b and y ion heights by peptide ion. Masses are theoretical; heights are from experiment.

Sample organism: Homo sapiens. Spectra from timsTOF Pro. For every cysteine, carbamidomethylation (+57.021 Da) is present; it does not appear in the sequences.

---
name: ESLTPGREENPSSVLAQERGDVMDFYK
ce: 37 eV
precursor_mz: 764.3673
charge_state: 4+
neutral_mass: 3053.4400
mzs: [217.082,431.214,694.319,786.380,802.380,835.914,870.432,879.430,898.445,971.472,999.474,1028.494,1113.517]
intensities: [53,37,100,47,47,58,61,49,44,37,64,60,29]
assignment: ["b2","b4","y11^2","y13^2","y6","y14^2","b8","y15^2","b17^2","y17^2","b9","y18^2","b10"]

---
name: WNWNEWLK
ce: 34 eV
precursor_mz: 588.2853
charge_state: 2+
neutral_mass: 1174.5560
mzs: [260.197,301.130,446.276,487.209,575.319,689.362,730.294,875.441,989.484]
intensities: [48,100,56,31,41,47,41,60,50]
assignment: ["y2","b2","y3","b3","y4","y5","b5","y6","y7"]

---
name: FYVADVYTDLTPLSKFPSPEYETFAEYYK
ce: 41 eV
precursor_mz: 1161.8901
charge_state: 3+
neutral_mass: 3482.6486
mzs: [311.139,410.207,481.245,596.271,695.340,720.322,930.975,1098.530,1149.054,1288.610,1313.634,1395.165]
intensities: [72,68,35,16,100,96,79,54,44,95,33,56]
assignment: ["b2","b3","b4","b5","b6","y11^2","b16^2","y18^2","y19^2","b11","y22^2","y23^2"]

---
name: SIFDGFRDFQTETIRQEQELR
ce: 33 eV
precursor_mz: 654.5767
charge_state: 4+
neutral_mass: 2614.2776
mzs: [651.344,674.347,701.868,802.405,1085.505]
intensities: [70,48,100,57,80]
assignment: ["y10^2","y5","y11^2","y6","b9"]

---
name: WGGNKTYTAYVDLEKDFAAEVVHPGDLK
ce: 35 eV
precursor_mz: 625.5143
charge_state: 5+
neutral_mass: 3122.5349
mzs: [333.682,432.245,529.298,543.267,568.309,621.301,666.357,763.404,765.425,807.378,827.925,864.494,908.426,941.981,993.536,1064.573,1108.565,1135.611,1282.679]
intensities: [82,72,85,70,88,34,84,16,78,100,8,31,58,66,28,32,59,88,64]
assignment: ["y6^2","y4","y5","b5","y11^2","b11^2","y6","y14^2","y7","b7","y15^2","y8","b8","y17^2","y9","y10","y20^2","y11","y12"]

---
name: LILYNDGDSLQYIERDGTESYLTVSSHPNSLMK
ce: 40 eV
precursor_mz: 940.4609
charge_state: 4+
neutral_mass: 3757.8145
mzs: [617.366,826.424,913.456,1061.515,1182.579,1223.574,1571.735]
intensities: [100,80,64,57,10,56,76]
assignment: ["b5","y7","y8","y19^2","y21^2","b21^2","y28^2"]

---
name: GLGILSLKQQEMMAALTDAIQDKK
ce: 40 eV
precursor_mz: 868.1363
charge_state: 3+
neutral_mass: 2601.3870
mzs: [275.208,341.218,390.235,454.302,516.290,551.809,584.340,587.327,631.377,649.860,652.848,702.414,715.381,750.899,782.513,782.889,786.418,817.441,910.572,910.948,918.489,950.997,1031.573,1038.631,1075.053,1102.610,1131.595,1167.673,1173.647]
intensities: [88,52,74,71,84,65,100,72,42,69,83,47,77,79,63,73,48,41,24,82,82,56,60,61,48,39,63,44,29]
assignment: ["y2","b4","y3","b5","y9^2","y10^2","b11^2","y11^2","y5","b12^2","y12^2","y6","b13^2","b14^2","b8","y14^2","b15^2","y7","b9","y16^2","y8","b18^2","y9","b10","y19^2","y10","y20^2","b11","y11"]

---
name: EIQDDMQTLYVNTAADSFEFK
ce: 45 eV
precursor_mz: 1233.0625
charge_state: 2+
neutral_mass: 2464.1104
mzs: [423.224,486.219,570.292,601.246,657.324,772.351,843.388,860.345,914.425,961.393,1074.477,1129.516,1228.584,1391.648,1504.732,1605.780]
intensities: [89,43,58,98,74,60,84,100,68,58,75,54,40,42,19,50]
assignment: ["y3","b4","y4","b5","y5","y6","y7","b7","y8","b8","b9","y10","y11","y12","y13","y14"]

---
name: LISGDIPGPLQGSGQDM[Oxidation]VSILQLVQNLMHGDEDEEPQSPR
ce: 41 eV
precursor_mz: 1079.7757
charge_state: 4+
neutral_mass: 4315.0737
mzs: [314.207,486.256,487.262,584.315,599.340,696.393,763.812,850.467,963.551,990.939,1047.481,1091.609,1111.511,1168.053]
intensities: [67,100,57,48,58,47,42,31,33,30,64,29,46,81]
assignment: ["b3","b5","y4","y5","b6","b7","y13^2","b9","b10","y17^2","y18^2","b11","y19^2","y20^2"]

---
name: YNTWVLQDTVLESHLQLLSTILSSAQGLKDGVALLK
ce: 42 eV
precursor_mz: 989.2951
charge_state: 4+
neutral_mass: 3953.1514
mzs: [278.114,379.161,507.321,565.241,600.408,664.309,693.901,715.435,777.393,843.530,901.025,905.452,957.567,1013.635,1014.109,1078.138,1246.726]
intensities: [76,46,50,83,39,100,33,31,38,40,96,44,52,44,22,21,50]
assignment: ["b2","b3","y10^2","b4","y6","b5","y14^2","y7","b6","y8","y18^2","b7","y19^2","y10","y20^2","y21^2","y24^2"]

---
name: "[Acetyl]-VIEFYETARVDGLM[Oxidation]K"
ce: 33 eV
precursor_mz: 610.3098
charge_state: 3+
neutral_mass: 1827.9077
mzs: [384.213,453.247,503.771,568.292,576.290,823.387,905.487,924.435,1006.535]
intensities: [66,58,68,83,61,100,40,64,45]
assignment: ["b3","y8^2","y9^2","y10^2","b9^2","b6","y8","b7","y9"]

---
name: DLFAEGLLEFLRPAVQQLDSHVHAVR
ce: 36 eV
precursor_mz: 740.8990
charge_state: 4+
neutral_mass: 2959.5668
mzs: [229.118,274.187,376.187,403.225,447.224,460.738,482.283,517.281,576.266,581.352,645.339,718.411,746.372,778.918,805.443,856.969,913.511,920.470,987.045,1033.554,1051.566,1078.573,1108.108,1161.612,1164.650,1193.161]
intensities: [47,59,90,73,63,66,48,54,36,55,51,39,40,62,100,63,66,68,64,33,68,59,48,48,28,30]
assignment: ["b2","y2","b3","y7^2","b4","y8^2","y4","y9^2","b5","y5","y11^2","y6","b7","y14^2","y7","y15^2","y16^2","y8","y17^2","y9","y18^2","b19^2","y19^2","y10","y20^2","y21^2"]

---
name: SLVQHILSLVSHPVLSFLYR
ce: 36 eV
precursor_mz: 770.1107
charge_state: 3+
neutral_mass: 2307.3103
mzs: [300.192,428.250,497.790,565.309,566.319,589.351,609.835,659.369,678.393,685.367,759.427,791.477,815.969,872.511,878.509,929.533,941.041,994.572,1005.070,1054.604,1090.662,1131.631,1177.694,1314.753]
intensities: [59,66,38,50,90,75,60,74,46,78,22,42,74,81,77,29,100,81,49,70,9,40,38,24]
assignment: ["b3","b4","y8^2","b5","y9^2","b11^2","y10^2","y11^2","b6","y5","y13^2","b7","y14^2","y15^2","b8","b17^2","y16^2","y8","y17^2","y18^2","b10","y9","b11","b12"]